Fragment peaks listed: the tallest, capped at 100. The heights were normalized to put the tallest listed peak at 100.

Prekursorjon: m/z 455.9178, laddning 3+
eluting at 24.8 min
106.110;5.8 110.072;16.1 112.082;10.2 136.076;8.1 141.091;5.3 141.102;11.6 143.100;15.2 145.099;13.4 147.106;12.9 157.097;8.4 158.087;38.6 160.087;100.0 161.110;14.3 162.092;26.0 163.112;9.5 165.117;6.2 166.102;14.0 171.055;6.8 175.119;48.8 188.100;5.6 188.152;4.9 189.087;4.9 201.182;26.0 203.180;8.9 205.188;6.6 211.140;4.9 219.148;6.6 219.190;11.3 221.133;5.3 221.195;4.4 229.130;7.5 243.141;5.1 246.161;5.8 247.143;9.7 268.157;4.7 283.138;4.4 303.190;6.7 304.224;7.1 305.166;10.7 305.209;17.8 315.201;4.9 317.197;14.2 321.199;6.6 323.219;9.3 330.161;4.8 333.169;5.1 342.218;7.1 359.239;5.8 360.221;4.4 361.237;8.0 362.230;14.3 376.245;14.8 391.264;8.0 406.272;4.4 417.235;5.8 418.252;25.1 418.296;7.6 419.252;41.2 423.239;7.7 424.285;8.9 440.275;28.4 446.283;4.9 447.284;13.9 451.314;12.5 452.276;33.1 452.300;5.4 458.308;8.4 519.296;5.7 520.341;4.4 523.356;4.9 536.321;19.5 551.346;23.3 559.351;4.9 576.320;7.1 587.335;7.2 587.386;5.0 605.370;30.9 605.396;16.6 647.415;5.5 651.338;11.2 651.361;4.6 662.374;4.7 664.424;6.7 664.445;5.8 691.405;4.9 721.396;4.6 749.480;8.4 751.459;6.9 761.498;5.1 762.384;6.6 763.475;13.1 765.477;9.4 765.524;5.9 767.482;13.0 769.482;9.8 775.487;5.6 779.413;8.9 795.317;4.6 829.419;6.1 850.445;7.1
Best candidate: [+304.2054]-GGPAQDLTFR
Conf.: confident
Next best: none in contention
Modified residues: an iTRAQ 8-plex tag on the N-terminus; Chemical formula: C53[13C]7H96N17[15N]O18; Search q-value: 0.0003; Protein: Chondroitin sulfate proteoglycan 4 (Cspg4, Q8VHY0); Location: 633-642; Taxon: Mus musculus; Order taken from the database: T8-F9
Assigned peaks:
175.12: y1+
423.24: y3+
536.32: y4+
651.34: y5+
779.41: y6+
850.45: y7+
362.23: b1+
419.25: b2+
587.34: b4+
305.17: y2-NH3+
519.30: y4-NH3+
762.38: y6-NH3+
391.26: a2+
559.35: a4+

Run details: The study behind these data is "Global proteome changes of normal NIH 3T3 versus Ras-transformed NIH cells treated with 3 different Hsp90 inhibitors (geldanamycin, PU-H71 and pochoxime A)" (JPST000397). Sample from Mus musculus. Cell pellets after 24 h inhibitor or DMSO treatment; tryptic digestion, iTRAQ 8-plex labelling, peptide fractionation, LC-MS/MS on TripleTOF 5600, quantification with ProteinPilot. Sample details: material: cultured fibroblast cells; time: 24 h treatment; medium: DMEM with 10% fetal bovine serum; mixed in run: normal NIH-3T3 and Ras-transformed NIH-3T3 cells treated with vehicle (DMSO), geldanamycin, PU-H71 or pochoxime A. Cleaved with trypsin. Mass spectrometer used: TripleTOF 5600.